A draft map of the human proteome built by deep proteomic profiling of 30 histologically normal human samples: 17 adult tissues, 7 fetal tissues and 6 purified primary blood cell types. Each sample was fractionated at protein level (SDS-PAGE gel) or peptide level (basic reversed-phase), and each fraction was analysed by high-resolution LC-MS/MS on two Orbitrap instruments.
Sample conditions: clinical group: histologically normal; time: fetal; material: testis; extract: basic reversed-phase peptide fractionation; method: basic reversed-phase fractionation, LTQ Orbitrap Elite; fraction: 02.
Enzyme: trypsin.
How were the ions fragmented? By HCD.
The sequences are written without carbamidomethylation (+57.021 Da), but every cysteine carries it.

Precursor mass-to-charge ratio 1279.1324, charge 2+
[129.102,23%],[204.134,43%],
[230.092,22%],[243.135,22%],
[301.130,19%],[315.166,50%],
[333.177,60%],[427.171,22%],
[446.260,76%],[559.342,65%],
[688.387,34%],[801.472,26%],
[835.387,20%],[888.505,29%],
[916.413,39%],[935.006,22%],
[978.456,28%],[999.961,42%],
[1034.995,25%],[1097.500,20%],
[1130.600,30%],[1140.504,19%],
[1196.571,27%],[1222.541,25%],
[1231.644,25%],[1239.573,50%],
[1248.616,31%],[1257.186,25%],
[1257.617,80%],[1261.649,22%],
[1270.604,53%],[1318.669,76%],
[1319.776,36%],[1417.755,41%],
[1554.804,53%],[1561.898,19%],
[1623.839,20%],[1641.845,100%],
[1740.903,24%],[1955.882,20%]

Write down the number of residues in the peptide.
24 residues in total.

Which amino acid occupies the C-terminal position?
That is lysine (K).

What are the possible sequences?
[Carbamyl]-WNTEDKVSHVSTGGGASLELLEGK [very high, 99%]

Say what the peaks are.
204.134 y2 | 333.177 y3 | 446.260 y4 | 559.342 y5 | 688.387 y6 | 801.472 y7 | 888.505 y8 | 1130.600 y12 | 1231.644 y13 | 1318.669 y14 | 1417.755 y15 | 1554.804 y16 | 1641.845 y17 | 1740.903 y18 | 935.006 y19++ | 230.092 b1 | 916.413 b7 | 1140.504 b9 | 1239.573 b10 | 835.387 b16++ | 999.961 b19++ | 129.102 y1-H2O | 315.166 y3-H2O | 1623.839 y17-H2O | 427.171 b3-H2O | 1222.541 b10-NH3 | 1270.604 p-NH3++ | 243.135 LE internal

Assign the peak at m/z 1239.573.
Peak m/z 1239.573 -> b10: the first 10 residues (WNTEDKVSHV), charge 1+.

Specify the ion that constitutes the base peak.
It is y17 at m/z 1641.845: the last 17 residues (SHVSTGGGASLELLEGK), charge 1+.

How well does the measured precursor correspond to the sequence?
The calculated m/z comes out at 1279.1301, for an error of +1.8 ppm.

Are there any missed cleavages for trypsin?
The number of missed sites is 1: after K6.